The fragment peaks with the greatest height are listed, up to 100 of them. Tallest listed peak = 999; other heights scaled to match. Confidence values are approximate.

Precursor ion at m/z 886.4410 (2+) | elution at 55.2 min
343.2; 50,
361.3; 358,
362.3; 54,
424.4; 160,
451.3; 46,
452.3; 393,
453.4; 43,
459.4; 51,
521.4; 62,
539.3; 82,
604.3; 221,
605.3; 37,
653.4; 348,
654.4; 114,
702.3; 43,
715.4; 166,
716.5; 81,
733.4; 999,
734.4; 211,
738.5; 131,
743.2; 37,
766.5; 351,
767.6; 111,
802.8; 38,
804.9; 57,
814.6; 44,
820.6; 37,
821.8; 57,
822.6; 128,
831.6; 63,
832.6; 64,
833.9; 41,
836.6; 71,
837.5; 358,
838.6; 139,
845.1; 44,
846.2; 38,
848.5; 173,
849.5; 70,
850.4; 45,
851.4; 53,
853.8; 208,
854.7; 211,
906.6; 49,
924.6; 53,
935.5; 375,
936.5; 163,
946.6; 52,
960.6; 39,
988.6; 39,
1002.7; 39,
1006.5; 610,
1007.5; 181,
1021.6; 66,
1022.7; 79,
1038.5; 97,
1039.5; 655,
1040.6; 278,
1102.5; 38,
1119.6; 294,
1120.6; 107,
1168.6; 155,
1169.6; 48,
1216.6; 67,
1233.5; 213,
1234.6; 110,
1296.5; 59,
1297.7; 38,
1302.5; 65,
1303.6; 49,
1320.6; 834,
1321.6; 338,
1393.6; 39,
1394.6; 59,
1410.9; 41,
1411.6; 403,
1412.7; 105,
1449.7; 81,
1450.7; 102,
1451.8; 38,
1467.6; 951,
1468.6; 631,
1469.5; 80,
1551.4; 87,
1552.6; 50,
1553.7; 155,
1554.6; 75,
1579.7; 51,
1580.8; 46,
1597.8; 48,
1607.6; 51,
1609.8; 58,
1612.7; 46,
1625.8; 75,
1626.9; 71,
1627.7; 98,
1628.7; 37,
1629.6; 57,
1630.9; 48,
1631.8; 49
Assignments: 733.4 y6, 1320.6 y12, 1039.5 b7, 1006.5 y9, 1411.6 b10, 452.3 b1, 935.5 y8, 837.5 b5, 361.3 y3, 766.5 b4, 653.4 b3, 1321.6 y12 M+1, 1119.6 y10, 1040.6 b7 M+1, 604.3 y5, 1233.5 y11, 734.4 y6 M+1, 1007.5 y9 M+1, 848.5 y7, 715.4 y6-H2O, 936.5 y8 M+1, 424.4 a1, 1168.6 b8, 838.6 b5 M+1, 738.5 a4, 654.4 b3 M+1, 767.6 b4 M+1, 1234.6 y11 M+1, 1120.6 y10 M+1, 1412.7 b10 M+1, 539.3 b2, 716.5 y6-H2O M+1, 849.5 y7 M+1, 1216.6 y11-NH3, 1021.6 b7-H2O, 1302.5 y12-H2O, 521.4 b2-H2O, 1394.6 b10-NH3, 1296.5 b9, 362.3 y3 M+1, 924.6 b6, 343.2 y3-H2O, 906.6 b6-H2O, 1169.6 b8 M+1, 1597.8 b12, 453.4 b1 M+1, 1102.5 y10-NH3, 1297.7 b9 M+1, 820.6 b5-NH3, 605.3 y5 M+1
Leading candidate: [+304.2054]-FSNLASDEQDSVR [99%]
Mods: an iTRAQ 8-plex tag on the N-terminus
Backbone bonds with an ion: 11 of 12
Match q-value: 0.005
From protein: Protein phosphatase 2 scaffold subunit A alpha (Ppp2r1a, A0ABK0M661)
Order not fixed by the main ion series: S11-V12

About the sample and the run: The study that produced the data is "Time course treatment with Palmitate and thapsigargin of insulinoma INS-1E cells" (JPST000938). Sample species: Rattus rattus. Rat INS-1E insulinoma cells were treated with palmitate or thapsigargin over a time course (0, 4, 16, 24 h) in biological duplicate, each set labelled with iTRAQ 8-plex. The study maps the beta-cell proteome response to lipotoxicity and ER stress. Recorded for this sample: material: INS-1E insulinoma cells; strain: INS-1E. Enzymatic digestion was performed using trypsin. Mass spectrometer LTQ Orbitrap Velos, fragmentation CID. The fragment scans are low resolution (about ±0.5 m/z).